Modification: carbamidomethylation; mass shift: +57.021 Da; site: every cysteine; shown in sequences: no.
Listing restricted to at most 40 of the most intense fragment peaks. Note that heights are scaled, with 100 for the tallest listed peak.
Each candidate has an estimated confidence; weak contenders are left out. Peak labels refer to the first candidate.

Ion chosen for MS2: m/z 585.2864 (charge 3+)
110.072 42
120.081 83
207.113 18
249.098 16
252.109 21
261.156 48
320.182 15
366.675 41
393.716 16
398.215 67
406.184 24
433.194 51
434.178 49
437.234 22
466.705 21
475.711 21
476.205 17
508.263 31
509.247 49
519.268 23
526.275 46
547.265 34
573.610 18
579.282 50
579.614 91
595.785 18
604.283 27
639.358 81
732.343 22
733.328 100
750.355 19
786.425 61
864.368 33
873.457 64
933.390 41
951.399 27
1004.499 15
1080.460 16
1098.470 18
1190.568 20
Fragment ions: y2 +NK at 261.156; y3 +H at 398.215; y4 +Q at 526.275; y5 +L at 639.358; y5++ at 320.182; y6 +F at 786.425; y6++ at 393.716; y7 +S at 873.457; y7++ at 437.234; y8 +M at 1004.499; y10 +GE at 1190.568; y10++ at 595.785; b7 at 750.355; y4-H2O at 508.263; y4-NH3 at 509.247; b4-H2O at 433.194; b4-NH3 at 434.178; b5-NH3 at 547.265; b6-NH3 at 604.283; b7-H2O at 732.343; b7-NH3 at 733.328; b7-H2O++ at 366.675; b8-NH3 at 864.368; b9-NH3 at 951.399; b9-H2O++ at 475.711; b9-NH3++ at 476.205; b10-NH3 at 1098.470; precursor-H2O+++ at 579.282; precursor-NH3+++ at 579.614; internal HN at 252.109; immonium H at 110.072; immonium F at 120.081
Sequence: QGQHIGEMSFLQHNK
ID confidence: 99%
Modifications: none | Calculated monoisotopic mass: 1752.8366 Da | Error: +0.4 ppm | Share of listed intensity explained: 88% | Bonds covered: 8 of 14 | Protein match: Vascular endothelial growth factor A, long form (VEGFA, P15692) | Location: 293-307 | Residues whose order the peaks leave open: Q1-I5, G6-E7, N14-K15

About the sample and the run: Organism: Homo sapiens. Fragmentation was carried out by HCD.